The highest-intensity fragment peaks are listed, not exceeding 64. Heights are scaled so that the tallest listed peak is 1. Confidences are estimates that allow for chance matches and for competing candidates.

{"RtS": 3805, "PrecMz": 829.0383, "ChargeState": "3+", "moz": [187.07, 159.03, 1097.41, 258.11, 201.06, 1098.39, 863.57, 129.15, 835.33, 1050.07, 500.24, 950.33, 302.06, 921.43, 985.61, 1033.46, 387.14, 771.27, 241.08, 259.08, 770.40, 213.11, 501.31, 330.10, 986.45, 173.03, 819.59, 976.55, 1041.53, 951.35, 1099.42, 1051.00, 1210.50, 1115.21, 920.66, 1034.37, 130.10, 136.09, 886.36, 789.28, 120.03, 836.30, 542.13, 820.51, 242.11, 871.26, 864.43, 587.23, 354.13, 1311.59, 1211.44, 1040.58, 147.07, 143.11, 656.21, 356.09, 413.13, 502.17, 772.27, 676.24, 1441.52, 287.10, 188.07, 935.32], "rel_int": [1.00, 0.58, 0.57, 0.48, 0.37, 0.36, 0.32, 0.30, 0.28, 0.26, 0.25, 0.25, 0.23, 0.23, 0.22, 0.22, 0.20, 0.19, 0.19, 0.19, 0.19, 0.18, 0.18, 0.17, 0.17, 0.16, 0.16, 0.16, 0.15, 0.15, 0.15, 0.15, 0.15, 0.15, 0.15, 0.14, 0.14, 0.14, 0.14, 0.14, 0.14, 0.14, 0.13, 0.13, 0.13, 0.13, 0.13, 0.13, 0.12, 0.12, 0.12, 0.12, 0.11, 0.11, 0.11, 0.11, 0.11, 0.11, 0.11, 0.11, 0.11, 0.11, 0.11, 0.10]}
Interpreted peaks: 187.07 -> b2, 159.03 -> a2, 1097.41 -> y9, 258.11 -> b3, 1098.39 -> y9 isotope, 863.57 -> y15^2, 129.15 -> y1-H2O, 835.33 -> y7, 1050.07 -> y18^2, 500.24 -> y4, 950.33 -> y8, 921.43 -> y16^2, 985.61 -> y17^2, 387.14 -> b4, 770.40 -> y13^2, 976.55 -> y17-H2O^2, 951.35 -> y8 isotope, 1210.50 -> y10, 120.03 -> imm F, 836.30 -> y7 isotope, 587.23 -> y5, 1311.59 -> y11, 1211.44 -> y10 isotope, 147.07 -> y1, 656.21 -> y11^2
Peptide: DAAEEEDGEVETIFDTM[+15.9949]SPQKK
Est. probability: 0.99
Mods: oxidation on M17; Formula: C103H161N25O44S; Calculated mass: 2484.0850 Da; Mass error: +3.2 ppm; Share of listed intensity explained: 54%; Cleavages seen: 15 of 21; Specificity: one end was not made by the enzyme; Residues whose order the peaks leave open: D1-A2, G8-E9, V10-E11, T16-M17, P19-K21

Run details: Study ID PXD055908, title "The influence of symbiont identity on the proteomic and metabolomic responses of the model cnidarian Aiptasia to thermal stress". Organism of origin: Exaiptasia diaphana. Sample conditions: material: host tissue fraction (symbionts removed). Proteolysis was carried out with trypsin. Instrument: Orbitrap Fusion Lumos; fragmentation: HCD. The fragment scans are low resolution (about ±0.5 m/z).